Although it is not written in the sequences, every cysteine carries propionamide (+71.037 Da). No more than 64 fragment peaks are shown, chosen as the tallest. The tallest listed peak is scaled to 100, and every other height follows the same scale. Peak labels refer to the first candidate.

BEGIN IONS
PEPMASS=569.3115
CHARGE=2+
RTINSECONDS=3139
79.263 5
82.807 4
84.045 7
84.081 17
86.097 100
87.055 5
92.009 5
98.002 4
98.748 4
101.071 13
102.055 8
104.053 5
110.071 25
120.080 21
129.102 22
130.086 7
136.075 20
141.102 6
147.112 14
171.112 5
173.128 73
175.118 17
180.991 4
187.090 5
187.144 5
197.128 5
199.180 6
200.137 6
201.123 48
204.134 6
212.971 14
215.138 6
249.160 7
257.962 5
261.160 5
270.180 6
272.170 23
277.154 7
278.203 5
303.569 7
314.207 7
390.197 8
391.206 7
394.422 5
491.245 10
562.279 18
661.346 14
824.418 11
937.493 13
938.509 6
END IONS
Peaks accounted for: imm E-H2O at 84.045, imm K-NH3 at 84.081, imm L/I at 86.097, imm E at 102.055, y1-H2O at 129.102, y1-NH3 at 130.086, imm Y at 136.075, y1 at 147.112, internal VA at 171.112, a2 at 173.128, b2 at 201.123, y2 at 204.134, internal IY-CO at 249.160, internal IY at 277.154, b3 at 314.207, y4 at 390.197, y5 at 491.245, y6 at 562.279, y7 at 661.346, y8 at 824.418, y9 at 937.493
Top candidate: TVIYVATGEGK
Chance of being right: 99%
Mods: none
Calculated mass: 1136.6077 Da
Share of listed intensity explained: 64%
Bond coverage: 8 of 10
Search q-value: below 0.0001
Protein match: 6-phosphogluconolactonase (PGLS, Q2TBQ8)
Species: Bos taurus
Observed mass: 1136.608 Da
Order taken from the database: T1-V2, G8-E9

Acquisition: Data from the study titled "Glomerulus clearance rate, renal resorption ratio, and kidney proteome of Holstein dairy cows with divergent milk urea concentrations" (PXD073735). Organism(s): Bos taurus. Recorded for this sample: strain: German Holstein; material: kidney cortex and medulla; medium: total mixed ration, 15% crude protein. The digesting enzyme was trypsin. These spectra were measured on Q Exactive HF.